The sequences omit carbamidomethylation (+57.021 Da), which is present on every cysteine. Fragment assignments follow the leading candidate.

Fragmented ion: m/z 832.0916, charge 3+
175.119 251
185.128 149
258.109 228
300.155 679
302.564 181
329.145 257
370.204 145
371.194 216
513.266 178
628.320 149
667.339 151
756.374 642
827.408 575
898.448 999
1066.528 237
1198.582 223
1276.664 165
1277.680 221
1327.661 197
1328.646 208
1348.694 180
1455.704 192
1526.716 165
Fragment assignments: {"y1": 175.119, "y6": 628.320, "y8": 756.374, "y9": 827.408, "y10": 898.448, "y13": 1198.582, "y14": 1327.661, "y16": 1455.704, "y17": 1526.716, "b2": 185.128, "b3": 300.155, "b4": 371.194, "b6": 513.266, "b8-H2O": 667.339, "int(ADA)": 258.109, "int(ADAA)": 329.145}
Assignment: LADAAAATIGLAGAESNVAAGAASTGHR (prob. 0.90)
Modified residues: none
Mass error: -1.7 ppm
Bonds covered: 13 of 27
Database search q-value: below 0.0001
Neutral mass: 2493.253 Da
Order not shown by the fragments: L1-A2, A7-L11, G13-A14, S16-V18, G21-A22, A23-H27

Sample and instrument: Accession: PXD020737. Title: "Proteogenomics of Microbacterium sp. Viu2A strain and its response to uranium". The biological material was derived from Microbacterium sp. Sample details: strain: Viu2A. Digest: trypsin. Mass spectrometer: Q Exactive HF.